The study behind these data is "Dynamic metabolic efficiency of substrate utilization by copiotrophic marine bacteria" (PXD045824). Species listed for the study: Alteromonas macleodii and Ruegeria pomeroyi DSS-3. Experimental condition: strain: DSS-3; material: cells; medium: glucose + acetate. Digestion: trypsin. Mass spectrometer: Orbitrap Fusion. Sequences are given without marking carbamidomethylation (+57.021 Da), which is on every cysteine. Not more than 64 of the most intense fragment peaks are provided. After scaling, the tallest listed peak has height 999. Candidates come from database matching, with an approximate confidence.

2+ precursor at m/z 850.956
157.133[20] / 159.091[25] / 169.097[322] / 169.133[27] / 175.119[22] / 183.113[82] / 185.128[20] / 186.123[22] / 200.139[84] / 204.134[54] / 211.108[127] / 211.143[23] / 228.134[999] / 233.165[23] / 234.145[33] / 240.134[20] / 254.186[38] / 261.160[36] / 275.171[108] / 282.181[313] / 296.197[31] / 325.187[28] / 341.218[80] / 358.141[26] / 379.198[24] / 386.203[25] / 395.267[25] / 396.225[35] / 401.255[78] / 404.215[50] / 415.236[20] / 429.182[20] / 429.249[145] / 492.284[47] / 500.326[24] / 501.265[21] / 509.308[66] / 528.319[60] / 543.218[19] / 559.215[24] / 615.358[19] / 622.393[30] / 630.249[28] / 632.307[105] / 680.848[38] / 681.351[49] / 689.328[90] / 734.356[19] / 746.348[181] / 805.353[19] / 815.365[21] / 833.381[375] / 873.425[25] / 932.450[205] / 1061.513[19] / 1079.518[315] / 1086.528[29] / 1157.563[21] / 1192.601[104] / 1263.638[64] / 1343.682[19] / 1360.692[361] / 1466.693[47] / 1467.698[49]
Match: LNIPAIFVSGGPMEAGK
Estimated confidence: high
Not ruled out: none
PTMs: none | Chemical formula: C77H125N19O22S | Calculated monoisotopic mass: 1699.8967 Da | Bonds covered: 13 of 16 | From protein: Dihydroxy-acid dehydratase (ilvD, Q5LN98) | Location: 136-152 | Taxon: Ruegeria pomeroyi | Neutral mass: 1699.897 Da
Assigned peaks: 157.133 [internal AI-28] | 169.097 [internal PA] | 185.128 [internal AI] | 186.123 [y2-18] | 200.139 [a2] | 204.134 [y2] | 211.108 [b2-17] | 211.143 [internal IP] | 228.134 [b2] | 233.165 [internal IF-28] | 261.160 [internal IF] | 275.171 [y3] | 282.181 [internal IPA] | 325.187 [internal NIP] | 341.218 [b3] | 358.141 [internal PME] | 386.203 [y4-18] | 395.267 [internal IPAI] | 396.225 [internal NIPA] | 404.215 [y4] | 429.182 [internal PMEA] | 429.249 [internal PAIF] | 492.284 [b5-17] | 509.308 [b5] | 528.319 [internal PAIFV] | 622.393 [b6] | 632.307 [y6] | 680.848 [y14(2+)] | 681.351 [y14(2+) M+1] | 689.328 [y7] | 746.348 [y8] | 815.365 [y9-18] | 833.381 [y9] | 932.450 [y10] | 1061.513 [y11-18] | 1079.518 [y11] | 1192.601 [y12] | 1263.638 [y13] | 1360.692 [y14]